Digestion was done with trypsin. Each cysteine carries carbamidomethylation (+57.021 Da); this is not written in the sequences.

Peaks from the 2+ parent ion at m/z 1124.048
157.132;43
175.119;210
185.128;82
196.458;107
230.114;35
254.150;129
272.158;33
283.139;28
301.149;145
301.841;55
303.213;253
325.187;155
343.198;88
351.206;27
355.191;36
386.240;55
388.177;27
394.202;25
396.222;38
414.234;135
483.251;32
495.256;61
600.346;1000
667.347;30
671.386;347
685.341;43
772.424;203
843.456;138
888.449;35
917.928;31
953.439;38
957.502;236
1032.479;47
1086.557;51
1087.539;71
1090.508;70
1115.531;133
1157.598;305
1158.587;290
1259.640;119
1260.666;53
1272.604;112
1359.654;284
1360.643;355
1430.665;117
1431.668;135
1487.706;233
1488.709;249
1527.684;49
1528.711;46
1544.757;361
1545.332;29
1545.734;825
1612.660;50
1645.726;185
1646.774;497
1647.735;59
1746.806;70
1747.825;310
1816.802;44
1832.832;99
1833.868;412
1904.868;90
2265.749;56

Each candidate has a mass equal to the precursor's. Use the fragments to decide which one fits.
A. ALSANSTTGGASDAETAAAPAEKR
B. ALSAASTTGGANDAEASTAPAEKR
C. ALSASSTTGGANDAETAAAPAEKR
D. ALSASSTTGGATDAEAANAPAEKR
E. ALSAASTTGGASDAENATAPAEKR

Answer: E
Totals of matched b and y ions: 9 for A, 18 for B, 10 for C, 10 for D and 24 for E.

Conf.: 0.99
Peak assignments:
mz,ion
175.119,y1
303.213,y2
600.346,y5
671.386,y6
772.424,y7
843.456,y8
957.502,y9
1086.557,y10
1157.598,y11
1272.604,y12
1359.654,y13
1430.665,y14
1487.706,y15
1544.757,y16
1746.806,y18
1833.868,y19
1904.868,y20
185.128,b2
272.158,b3
343.198,b4
414.234,b5
888.449,b11
1090.508,b13
1647.735,b19
1527.684,y16-NH3
1816.802,y19-NH3
254.150,b3-H2O
325.187,b4-H2O
396.222,b5-H2O
483.251,b6-H2O
685.341,b8-H2O
157.132,a2
386.240,a5
1115.531,precursor-NH3++
230.114,int. SAA
1431.668,y14 iso1
1488.709,y15 iso1